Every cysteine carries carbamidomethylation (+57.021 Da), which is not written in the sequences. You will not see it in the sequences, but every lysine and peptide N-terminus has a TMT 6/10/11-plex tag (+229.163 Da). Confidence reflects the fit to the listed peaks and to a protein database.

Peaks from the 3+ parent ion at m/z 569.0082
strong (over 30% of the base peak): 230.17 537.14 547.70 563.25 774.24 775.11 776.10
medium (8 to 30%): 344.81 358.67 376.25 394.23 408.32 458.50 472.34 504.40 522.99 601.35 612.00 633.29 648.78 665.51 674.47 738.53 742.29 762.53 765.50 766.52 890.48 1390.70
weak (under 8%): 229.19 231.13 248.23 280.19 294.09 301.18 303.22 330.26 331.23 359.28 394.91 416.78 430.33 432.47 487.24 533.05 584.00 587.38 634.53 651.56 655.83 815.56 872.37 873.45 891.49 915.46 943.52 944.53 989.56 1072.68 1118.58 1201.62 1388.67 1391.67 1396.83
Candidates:
1) KEVQEEQK 99%
Modifications: only the fixed ones
Calculated mass: 1704.0026 Da
Precursor error: +0.1 ppm
Share of listed intensity explained: 31%
Protein match: NAD(P)H dehydrogenase [quinone] 1 (Nqo1, Q64669)
Protein positions: 241-248
Order not fixed by the main ion series: none
Explained peaks: 563.25 (parent-H2O^3), 537.14 (b5^2), 358.67 (b2^2), 472.34 (b4^2), 408.32 (b3^2), 762.53 (y4), 601.35 (b6^2), 504.40 (y2), 633.29 (y3), 376.25 (y1), 890.48 (y5), 665.51 (b7^2), 587.38 (b1), 1118.58 (y7), 989.56 (y6), 1072.68 (b5), 943.52 (b4), 1201.62 (b6), 815.56 (b3), 873.45 (y5-NH3), 891.49 (y5 iso1)

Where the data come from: Source species: Mus musculus. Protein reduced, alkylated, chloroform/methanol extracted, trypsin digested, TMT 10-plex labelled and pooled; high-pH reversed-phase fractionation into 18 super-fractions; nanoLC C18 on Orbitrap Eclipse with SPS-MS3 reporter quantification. The peptides result from digestion with trypsin. Which instrument? Orbitrap Eclipse. Fragments were measured at unit resolution, so match them within 0.5 m/z.